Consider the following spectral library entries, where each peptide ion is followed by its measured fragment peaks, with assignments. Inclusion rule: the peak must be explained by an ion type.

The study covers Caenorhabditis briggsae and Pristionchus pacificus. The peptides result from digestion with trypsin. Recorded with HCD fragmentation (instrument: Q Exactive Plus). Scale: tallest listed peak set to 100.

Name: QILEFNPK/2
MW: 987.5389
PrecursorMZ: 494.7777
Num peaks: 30
70.0660 24 imm P
84.0451 6 imm E-H2O
84.0814 7 imm K-NH3
86.0971 100 imm L/I
87.0558 3 imm N
101.0716 5 a1
102.0556 5 imm E
120.0812 18 imm F
129.1023 14 y1-H2O
130.0865 4 y1-NH3
147.1133 10 y1
214.1546 26 a2
215.1390 7 internal LE-CO
224.1398 11 b2-H2O
225.1233 6 b2-NH3
226.1550 4 y2-H2O
242.1505 6 b2
243.1332 8 internal LE
244.1658 28 y2
338.2090 6 b3-NH3
341.1835 3 y3-NH3
358.2083 7 y3
374.2045 6 y6^2
466.2650 3 b4-H2O
485.7725 45 p-H2O^2
505.2791 18 y4
616.3049 3 y5-H2O
634.3188 20 y5
727.3755 5 b6-H2O
747.4037 25 y6
Estimated confidence: 0.99

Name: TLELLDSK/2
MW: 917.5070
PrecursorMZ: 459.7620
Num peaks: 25
74.0608 10 a1
84.0451 4 imm E-H2O
84.0814 3 imm K-NH3
86.0971 28 imm L/I
102.0554 2 imm E
129.1024 7 y1-H2O
130.0864 2 y1-NH3
147.1129 4 y1
187.1442 100 a2
197.1287 3 b2-H2O
215.1393 27 b2
229.1185 2 internal LD
234.1449 18 y2
243.1339 7 internal LE
316.1846 1 a3
326.1705 1 b3-H2O
344.1817 4 b3
349.1719 7 y3
409.2365 1 y7^2
462.2557 8 y4
471.2462 1 internal ELLD
575.3400 11 y5
686.3735 7 y6-H2O
704.3829 37 y6
817.4690 3 y7
Estimated confidence: 0.99